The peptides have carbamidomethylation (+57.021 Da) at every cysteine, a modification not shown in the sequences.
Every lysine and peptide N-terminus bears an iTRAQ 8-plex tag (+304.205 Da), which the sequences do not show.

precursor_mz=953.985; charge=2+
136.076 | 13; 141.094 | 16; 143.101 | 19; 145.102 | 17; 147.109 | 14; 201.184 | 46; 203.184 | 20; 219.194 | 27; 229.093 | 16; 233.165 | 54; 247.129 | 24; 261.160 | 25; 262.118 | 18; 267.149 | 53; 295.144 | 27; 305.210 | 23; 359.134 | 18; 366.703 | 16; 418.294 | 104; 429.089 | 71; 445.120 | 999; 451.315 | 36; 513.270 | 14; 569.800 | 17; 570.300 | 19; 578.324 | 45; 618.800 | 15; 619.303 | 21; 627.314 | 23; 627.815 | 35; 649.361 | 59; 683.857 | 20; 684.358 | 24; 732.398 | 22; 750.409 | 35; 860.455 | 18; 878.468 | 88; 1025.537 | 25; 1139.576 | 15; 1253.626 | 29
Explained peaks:
| m/z | ion |
|---|---|
| 247.129 | y2 +LD |
| 418.294 | b1 +L |
| 578.324 | b2 +C |
| 649.361 | b3 +A |
| 750.409 | b4 +T |
| 878.468 | b5 +Q |
| 1025.537 | b6 +F |
| 1139.576 | b7 +N |
| 1253.626 | b8 +N |
| 732.398 | b4-18 |
| 860.455 | b5-18 |
| 305.210 | intact tag |
First choice: LCATQFNNIFFLD
Reliability: 99%
Also possible: none
Calculated monoisotopic mass: 1905.9602 Da
Cleavages seen: 9 of 12
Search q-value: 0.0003
Precursor neutral mass: 1905.955 Da

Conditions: The sample was sourced from Rattus rattus. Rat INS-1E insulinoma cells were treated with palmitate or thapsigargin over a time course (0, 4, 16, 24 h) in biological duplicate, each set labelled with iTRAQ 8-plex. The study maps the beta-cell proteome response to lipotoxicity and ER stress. Experimental condition: material: INS-1E insulinoma cells; strain: INS-1E. Protease: trypsin. Run on LTQ Orbitrap Velos, fragmented with HCD.